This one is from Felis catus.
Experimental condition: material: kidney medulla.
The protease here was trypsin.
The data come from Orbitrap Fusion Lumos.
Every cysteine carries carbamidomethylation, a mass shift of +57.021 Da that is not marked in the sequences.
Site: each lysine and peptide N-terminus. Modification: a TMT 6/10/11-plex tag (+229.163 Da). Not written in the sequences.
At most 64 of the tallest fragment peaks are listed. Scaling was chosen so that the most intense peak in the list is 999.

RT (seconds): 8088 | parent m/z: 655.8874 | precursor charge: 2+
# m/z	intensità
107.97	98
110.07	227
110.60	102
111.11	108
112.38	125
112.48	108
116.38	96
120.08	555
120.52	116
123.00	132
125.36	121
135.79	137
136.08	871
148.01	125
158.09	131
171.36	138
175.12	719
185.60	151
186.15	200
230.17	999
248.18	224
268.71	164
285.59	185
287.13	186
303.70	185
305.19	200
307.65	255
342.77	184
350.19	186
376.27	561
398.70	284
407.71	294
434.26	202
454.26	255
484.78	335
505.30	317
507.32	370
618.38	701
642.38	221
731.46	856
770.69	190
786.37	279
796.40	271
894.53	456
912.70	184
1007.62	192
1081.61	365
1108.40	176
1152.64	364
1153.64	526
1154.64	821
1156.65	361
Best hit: GFAILYLER
Reliability: almost certain, 99%
Molecular formula: C60[13C]4H100N13[15N]O15; Theoretical neutral mass: 1309.7597 Da; Precursor mass error: +0.4 ppm; Explained intensity: 40%; Bonds covered: 7 of 8; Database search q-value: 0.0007; Protein match: Complement C8 gamma chain (C8G, A0ABI8AH58); Location: 199-207; Observed mass: 1309.760 Da; Order not fixed by the main ion series: G1-F2
Peaks accounted for: 230.17 intact tag, 136.08 Imm-Y, 731.46 b5, 175.12 y1, 618.38 b4, 120.08 Imm-F, 894.53 b6, 505.30 b3, 434.26 b2, 1007.62 b7, 287.13 y2-NH3, 158.09 y1-NH3